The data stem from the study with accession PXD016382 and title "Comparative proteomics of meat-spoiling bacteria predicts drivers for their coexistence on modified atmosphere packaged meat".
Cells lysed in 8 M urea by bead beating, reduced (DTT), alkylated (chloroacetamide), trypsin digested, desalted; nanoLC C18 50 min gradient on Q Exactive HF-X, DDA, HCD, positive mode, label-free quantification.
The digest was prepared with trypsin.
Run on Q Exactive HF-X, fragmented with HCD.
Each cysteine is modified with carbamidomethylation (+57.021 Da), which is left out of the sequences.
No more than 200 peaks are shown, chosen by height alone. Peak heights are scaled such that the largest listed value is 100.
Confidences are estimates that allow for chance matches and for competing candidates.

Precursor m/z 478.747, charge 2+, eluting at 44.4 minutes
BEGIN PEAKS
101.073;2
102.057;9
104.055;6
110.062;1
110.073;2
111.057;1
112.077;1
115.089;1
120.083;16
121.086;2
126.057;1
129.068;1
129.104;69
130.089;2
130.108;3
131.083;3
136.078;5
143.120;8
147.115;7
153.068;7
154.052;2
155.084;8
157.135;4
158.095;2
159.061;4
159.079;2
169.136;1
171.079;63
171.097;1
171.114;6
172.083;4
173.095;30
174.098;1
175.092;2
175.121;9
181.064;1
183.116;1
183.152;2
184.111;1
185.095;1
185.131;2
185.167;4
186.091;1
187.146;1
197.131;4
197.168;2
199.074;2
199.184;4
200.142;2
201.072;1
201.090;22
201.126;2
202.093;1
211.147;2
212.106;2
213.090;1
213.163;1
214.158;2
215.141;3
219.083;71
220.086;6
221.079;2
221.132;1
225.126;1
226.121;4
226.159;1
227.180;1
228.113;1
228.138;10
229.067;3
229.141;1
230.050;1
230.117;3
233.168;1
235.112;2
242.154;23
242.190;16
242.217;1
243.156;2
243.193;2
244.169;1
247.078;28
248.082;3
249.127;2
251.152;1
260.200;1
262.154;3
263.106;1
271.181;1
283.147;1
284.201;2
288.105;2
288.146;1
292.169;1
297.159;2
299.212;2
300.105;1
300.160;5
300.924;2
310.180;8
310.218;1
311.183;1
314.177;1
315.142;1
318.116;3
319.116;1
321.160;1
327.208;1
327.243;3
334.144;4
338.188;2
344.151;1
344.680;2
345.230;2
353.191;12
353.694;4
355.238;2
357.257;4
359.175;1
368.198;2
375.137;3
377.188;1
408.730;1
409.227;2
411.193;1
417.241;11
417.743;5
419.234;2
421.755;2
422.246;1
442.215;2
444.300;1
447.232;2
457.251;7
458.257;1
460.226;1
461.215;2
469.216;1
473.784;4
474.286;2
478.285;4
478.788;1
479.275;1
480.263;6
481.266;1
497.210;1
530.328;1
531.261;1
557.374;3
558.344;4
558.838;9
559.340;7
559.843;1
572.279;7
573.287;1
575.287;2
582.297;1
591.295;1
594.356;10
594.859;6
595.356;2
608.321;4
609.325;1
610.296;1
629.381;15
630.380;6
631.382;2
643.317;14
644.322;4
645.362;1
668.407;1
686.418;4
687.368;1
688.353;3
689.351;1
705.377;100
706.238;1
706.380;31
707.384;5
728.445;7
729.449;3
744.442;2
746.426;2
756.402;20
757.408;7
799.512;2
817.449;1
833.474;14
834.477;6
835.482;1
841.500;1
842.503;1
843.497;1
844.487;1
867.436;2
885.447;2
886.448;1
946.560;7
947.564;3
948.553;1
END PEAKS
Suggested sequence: AELADFYK
Match probability: 99%
Chemical formula: C45H65N9O14
Calculated monoisotopic mass: 955.4651 Da
Bonds covered: 7 of 7
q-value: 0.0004
Precursor neutral mass: 955.479 Da
Order taken from the database: none
Peak labels:
- 102.057: imm(E)
- 120.083: imm(F)
- 121.086: imm(F) 13C
- 129.104: y1-H2O
- 130.089: y1-NH3
- 130.108: y1-H2O 13C
- 136.078: imm(Y)
- 147.115: y1
- 173.095: a2
- 174.098: a2 13C
- 201.090: b2
- 202.093: b2 13C
- 292.169: y2-H2O
- 310.180: y2
- 311.183: y2 13C
- 314.177: b3
- 457.251: y3
- 458.257: y3 13C
- 572.279: y4
- 573.287: y4 13C
- 643.317: y5
- 644.322: y5 13C
- 756.402: y6
- 757.408: y6 13C
- 867.436: y7-H2O
- 885.447: y7
- 886.448: y7 13C
Probably mixed in: DMAGILKPQAAYR (3+), giving y1 175.121, b2 247.078, b3 318.116, y2 338.188, b4 375.137, y3 409.227, y4 480.263, y5 608.321, y6 705.377, y7 833.474, y8 946.560